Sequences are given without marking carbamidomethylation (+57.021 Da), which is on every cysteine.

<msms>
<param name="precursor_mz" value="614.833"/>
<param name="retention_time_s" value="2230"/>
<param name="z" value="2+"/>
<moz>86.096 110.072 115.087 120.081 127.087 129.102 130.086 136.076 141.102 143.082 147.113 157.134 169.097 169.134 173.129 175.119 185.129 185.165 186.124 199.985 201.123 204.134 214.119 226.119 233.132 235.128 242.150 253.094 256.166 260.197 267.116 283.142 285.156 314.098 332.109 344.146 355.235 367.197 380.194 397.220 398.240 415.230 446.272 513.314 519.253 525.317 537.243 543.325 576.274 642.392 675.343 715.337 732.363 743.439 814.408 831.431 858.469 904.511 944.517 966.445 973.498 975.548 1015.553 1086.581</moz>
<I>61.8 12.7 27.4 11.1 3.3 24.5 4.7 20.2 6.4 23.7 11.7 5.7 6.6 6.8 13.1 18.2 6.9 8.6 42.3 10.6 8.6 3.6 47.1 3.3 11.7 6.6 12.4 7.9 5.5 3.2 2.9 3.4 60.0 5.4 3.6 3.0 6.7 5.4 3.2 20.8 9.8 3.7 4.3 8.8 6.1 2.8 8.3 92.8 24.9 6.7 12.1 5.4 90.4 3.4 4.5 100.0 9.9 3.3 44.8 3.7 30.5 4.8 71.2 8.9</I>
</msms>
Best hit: NVAIVGVGSQER (fairly confident, 90%)
Mods: none; Molecular formula: C51H89N17O18; Explained intensity: 55%; Cleavages seen: 8 of 11; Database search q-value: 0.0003; Measured neutral mass: 1227.651 Da; Residues the ladder does not order: N1-V2, S9-E11
Fragment annotation: 831.431 is y8 | 732.363 is y7 | 1015.553 is y10 | 86.096 is imm L/I | 285.156 is b3 | 214.119 is b2 | 944.517 is y9 | 186.124 is a2 | 576.274 is y5 | 175.119 is y1 | 675.343 is y6 | 398.240 is b4 | 185.129 is internal AI | 519.253 is y4 | 157.134 is internal AI-CO | 256.166 is internal VGV | 715.337 is y7-NH3 | 814.408 is y8-NH3

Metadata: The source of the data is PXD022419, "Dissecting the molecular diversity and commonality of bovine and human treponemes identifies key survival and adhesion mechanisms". The sample: organism: Treponema phagedenis; material: cell pellet. Proteolytic enzyme: trypsin. For these measurements the instrument was Q Exactive.